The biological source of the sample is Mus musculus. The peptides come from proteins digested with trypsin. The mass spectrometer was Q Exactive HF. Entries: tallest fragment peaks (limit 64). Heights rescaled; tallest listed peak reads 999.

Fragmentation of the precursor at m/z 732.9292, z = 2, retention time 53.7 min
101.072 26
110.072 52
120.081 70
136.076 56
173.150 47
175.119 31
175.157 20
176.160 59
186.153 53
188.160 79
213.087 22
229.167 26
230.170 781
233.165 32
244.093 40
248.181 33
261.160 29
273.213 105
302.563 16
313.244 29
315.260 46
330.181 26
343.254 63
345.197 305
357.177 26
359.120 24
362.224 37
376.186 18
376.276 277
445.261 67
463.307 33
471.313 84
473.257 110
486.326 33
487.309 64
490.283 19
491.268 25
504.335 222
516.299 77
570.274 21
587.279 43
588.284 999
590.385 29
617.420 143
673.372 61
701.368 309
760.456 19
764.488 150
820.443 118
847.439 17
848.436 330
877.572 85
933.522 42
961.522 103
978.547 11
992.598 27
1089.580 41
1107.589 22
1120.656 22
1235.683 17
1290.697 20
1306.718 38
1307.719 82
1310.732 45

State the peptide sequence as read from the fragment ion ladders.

Given a precursor m/z of 732.9292 and a charge of 2+, the neutral mass equals 1463.844 Da.

y ladder as read from the C-terminus, with water plus a proton (19.018) as the base:
y1 376.276: +357.258 = K(+229.16)
y2 504.335: +128.059 = Q
y3 617.420: +113.085 = L/I
y4 764.488: +147.068 = F
y5 877.572: +113.084 = L/I
y6 992.598: +115.026 = D
y7 1120.656: +128.058 = Q
Whole peptide (MH+) minus the last y ion: 344.20 = D with the terminal +229.16

Starting from a proton (1.007), the b series reads from the N-terminus:
b1 345.197: +344.190 = D with the terminal +229.16
b2 473.257: +128.060 = Q
b3 588.284: +115.027 = D
b4 701.368: +113.084 = L/I
b5 848.436: +147.068 = F
b6 961.522: +113.086 = L/I
b7 1089.580: +128.058 = Q
From the last b ion to the whole peptide (MH+, less water): 357.26 = K(+229.16)

The match is [TMT6plex]-DQDIFIQK[TMT6plex] (calculated mass 1463.839 Da). The mass differences alone cannot distinguish L from I.

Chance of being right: 99%
Labelled peaks: 376.276 is y1 | 504.335 is y2 | 617.420 is y3 | 764.488 is y4 | 877.572 is y5 | 992.598 is y6 | 1120.656 is y7 | 345.197 is b1 | 473.257 is b2 | 588.284 is b3 | 701.368 is b4 | 848.436 is b5 | 961.522 is b6 | 1089.580 is b7 | 486.326 is y2-18 | 487.309 is y2-17 | 570.274 is b3-18 | 445.261 is a2 | 673.372 is a4 | 820.443 is a5 | 933.522 is a6 | 233.165 is int. IF-28 | 244.093 is int. QD | 261.160 is int. IF | 357.177 is int. QDI | 376.186 is int. DIF | 101.072 is imm Q | 120.081 is imm F | 230.170 is tag ion